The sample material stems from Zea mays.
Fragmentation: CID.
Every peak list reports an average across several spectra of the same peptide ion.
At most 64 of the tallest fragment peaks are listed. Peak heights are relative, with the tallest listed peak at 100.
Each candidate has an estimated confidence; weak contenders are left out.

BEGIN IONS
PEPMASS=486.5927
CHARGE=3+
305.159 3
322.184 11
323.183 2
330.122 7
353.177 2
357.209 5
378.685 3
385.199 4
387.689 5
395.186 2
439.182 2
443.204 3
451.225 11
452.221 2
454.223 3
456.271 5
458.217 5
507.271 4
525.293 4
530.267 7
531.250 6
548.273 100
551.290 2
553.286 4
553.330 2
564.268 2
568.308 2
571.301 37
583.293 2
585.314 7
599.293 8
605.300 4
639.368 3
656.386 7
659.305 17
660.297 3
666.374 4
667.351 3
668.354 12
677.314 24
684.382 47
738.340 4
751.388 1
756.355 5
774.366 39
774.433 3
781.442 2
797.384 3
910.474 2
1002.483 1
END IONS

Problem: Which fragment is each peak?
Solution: y2 +FR = 322.184, y3 +E = 451.225, y4 +P = 548.273, y5 +E = 677.314, y6 +P = 774.366, y6^2 = 387.689, y8 +DL = 1002.483, b3 +LKD = 357.209, b4 +V = 456.271, b5 +D = 571.301, b6 +L = 684.382, b7 +P = 781.442, b8 +E = 910.474, y2-17 = 305.159, y4-18 = 530.267, y4-17 = 531.250, y5-18 = 659.305, y5-17 = 660.297, y6-18 = 756.355, y6-18^2 = 378.685, b5-18 = 553.286, b6-18 = 666.374, b6-17 = 667.351, a6 = 656.386, DVD internal = 330.122, DVDL internal = 443.204, KDVD internal = 458.217, y2 isotope = 323.183, y3 isotope = 452.221

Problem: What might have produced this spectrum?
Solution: LKDVDLPEPEFR - 0.99